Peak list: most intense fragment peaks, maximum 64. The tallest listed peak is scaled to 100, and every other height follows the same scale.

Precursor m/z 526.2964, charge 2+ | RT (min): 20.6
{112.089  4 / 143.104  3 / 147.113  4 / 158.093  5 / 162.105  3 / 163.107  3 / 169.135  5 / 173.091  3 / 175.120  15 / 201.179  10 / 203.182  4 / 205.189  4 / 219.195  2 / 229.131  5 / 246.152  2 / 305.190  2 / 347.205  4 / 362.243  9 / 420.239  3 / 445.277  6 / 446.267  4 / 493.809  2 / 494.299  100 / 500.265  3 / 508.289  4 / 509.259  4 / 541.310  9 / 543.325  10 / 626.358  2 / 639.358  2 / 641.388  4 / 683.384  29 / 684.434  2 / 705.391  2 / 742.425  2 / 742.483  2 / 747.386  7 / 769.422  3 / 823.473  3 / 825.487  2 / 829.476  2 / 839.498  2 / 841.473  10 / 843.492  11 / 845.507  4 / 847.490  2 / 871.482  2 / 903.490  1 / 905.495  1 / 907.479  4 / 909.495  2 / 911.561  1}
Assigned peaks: 175.120 y1 +R | 246.152 y2 +A | 347.205 y3 +T | 446.267 y4 +V | 543.325 y5 +P | 705.391 b4 | 158.093 y1-NH3 | 229.131 y2-NH3 | 626.358 y6-CH4SO | 641.388 b4-CH4SO | 494.299 precursor-CH4SO^2
Proposed peptides:
- [+304.2054]-GM[+15.9949]PVTAR [fairly confident, 90%]
Elemental formula: C37[13C]7H78N13[15N]O13S; Calculated mass: 1050.5799 Da; Precursor error: -1.5 ppm; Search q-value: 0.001; From protein: Peroxiredoxin-6 (PRDX6, P30041); Position in protein: 126-132; Species: Homo sapiens; Residues whose order the peaks leave open: G1-M2

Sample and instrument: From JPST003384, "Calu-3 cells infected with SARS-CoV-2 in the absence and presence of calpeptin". Sample species: Homo sapiens. The sample: strain: Calu-3; material: cells. The peptides result from digestion with trypsin. The spectra were recorded on TripleTOF 5600.